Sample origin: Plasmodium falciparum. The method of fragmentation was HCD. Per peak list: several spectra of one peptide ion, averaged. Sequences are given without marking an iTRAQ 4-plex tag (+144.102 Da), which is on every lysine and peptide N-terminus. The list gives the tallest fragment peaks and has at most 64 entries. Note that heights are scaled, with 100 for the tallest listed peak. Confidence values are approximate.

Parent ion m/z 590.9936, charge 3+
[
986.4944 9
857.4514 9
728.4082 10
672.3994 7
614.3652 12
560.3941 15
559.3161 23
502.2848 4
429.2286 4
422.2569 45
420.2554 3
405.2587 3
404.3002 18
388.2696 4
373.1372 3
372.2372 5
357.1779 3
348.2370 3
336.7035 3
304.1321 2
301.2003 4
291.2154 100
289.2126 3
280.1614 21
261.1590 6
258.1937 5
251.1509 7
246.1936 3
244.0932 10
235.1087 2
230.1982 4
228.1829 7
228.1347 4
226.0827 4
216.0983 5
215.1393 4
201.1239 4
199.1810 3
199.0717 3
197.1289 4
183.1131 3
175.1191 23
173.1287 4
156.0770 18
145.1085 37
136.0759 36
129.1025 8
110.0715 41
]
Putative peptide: INELNEEIIHMK (confident)
Modified residues: only the fixed ones
Cleavages seen: 10 of 11
Residues the ladder does not order: E3-L4
Ions assigned: 110.0715 (Imm-H) | 145.1085 (intact tag) | 216.0983 (internal NE-CO) | 226.0827 (internal NE-H2O) | 228.1347 (internal LN) | 230.1982 (a1) | 244.0932 (internal NE) | 251.1509 (internal IH) | 258.1937 (b1) | 280.1614 (y3^2+) | 291.2154 (y1) | 336.7035 (y4^2+) | 357.1779 (internal NEL) | 372.2372 (b2) | 373.1372 (internal NEE) | 422.2569 (y2) | 559.3161 (y3) | 614.3652 (b4) | 672.3994 (y4) | 728.4082 (b5) | 857.4514 (b6) | 986.4944 (b7)